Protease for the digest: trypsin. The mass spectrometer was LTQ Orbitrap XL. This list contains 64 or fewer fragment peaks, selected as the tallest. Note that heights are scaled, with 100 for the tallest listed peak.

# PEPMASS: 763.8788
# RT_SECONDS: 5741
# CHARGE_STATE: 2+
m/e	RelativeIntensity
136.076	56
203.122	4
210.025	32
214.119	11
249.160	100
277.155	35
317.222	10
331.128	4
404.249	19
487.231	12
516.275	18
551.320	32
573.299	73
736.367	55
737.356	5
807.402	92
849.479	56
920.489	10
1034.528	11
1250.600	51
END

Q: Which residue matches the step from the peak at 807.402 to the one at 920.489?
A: The gap amounts to 113.087; the matching residue is leucine or isoleucine (L/I) at residue mass 113.084.

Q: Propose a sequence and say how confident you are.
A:
1. IYSENIAYGPANSK (prob. 99%)

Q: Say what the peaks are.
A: 249.160 (a2), 807.402 (y8), 573.299 (y6), 136.076 (Y immonium), 736.367 (y7), 1250.600 (y12), 277.155 (b2), 516.275 (y5), 1034.528 (y10), 920.489 (y9)